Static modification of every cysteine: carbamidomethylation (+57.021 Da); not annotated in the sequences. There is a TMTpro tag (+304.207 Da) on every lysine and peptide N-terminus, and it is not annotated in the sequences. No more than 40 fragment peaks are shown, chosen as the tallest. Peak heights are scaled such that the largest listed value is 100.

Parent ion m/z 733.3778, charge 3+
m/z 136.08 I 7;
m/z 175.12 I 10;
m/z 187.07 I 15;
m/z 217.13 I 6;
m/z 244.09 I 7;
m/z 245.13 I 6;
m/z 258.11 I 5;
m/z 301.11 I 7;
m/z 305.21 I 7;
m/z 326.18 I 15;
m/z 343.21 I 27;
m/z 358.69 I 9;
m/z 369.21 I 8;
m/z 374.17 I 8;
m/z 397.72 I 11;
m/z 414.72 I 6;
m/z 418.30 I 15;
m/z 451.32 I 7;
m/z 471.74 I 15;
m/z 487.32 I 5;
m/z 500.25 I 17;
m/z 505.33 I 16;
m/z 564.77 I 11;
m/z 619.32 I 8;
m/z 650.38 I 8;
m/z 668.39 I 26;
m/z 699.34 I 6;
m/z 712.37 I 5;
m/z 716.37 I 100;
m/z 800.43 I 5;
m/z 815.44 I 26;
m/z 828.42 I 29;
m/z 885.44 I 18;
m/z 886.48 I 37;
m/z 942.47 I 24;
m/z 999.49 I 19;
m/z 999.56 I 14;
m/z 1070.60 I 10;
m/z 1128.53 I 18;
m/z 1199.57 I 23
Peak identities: immonium Y = 136.08, y1 = 175.12, internal GE = 187.07, internal PF-CO = 217.13, internal GGE = 244.09, internal PF = 245.13, internal GEA = 258.11, internal GGGE = 301.11, intact tag = 305.21, y3-NH3 = 326.18, y3 = 343.21, y6 2+ = 358.69, internal PFE = 374.17, b1 = 418.30, b2-H2O = 487.32, b2 = 505.33, y5 = 619.32, b3-H2O = 650.38, b3 = 668.39, y6-NH3 = 699.34, y6 = 716.37, a4 = 800.43, y7 = 815.44, b4 = 828.42, b5 = 885.44, y8 = 886.48, b6 = 942.47, b7 = 999.49, y9 = 999.56, y10 = 1070.60, b8 = 1128.53, b9 = 1199.57
Plausible peptides:
  LSYCGGGEALAVPFEPAR (99%)
Modified residues: only the fixed ones
Monoisotopic mass: 2197.1162 Da
Error: -2.1 ppm
Intensity explained: 87%
Bond coverage: 15 of 17
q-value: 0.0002
Protein match: UPF0598 protein C8orf82 (C8orf82, Q6P1X6)
Protein positions: 127-144
Taxon: Homo sapiens
Precursor neutral mass: 2197.112 Da

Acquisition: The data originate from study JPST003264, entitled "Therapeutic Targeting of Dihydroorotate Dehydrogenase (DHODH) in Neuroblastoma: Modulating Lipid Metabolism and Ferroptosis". The sample is from Homo sapiens. Conditions of this sample: strain: SK-N-BE(2)C; material: cells; medium: DMEM with 10% fetal bovine serum; mixed conditions: Regorafenib vs DMSO vehicle, DHODH shRNA knockdown vs LacZ control; fraction: fraction 7. The protein sample was treated with trypsin for digestion. The fragmentation method was HCD, and the measurements were made on Orbitrap Fusion Lumos.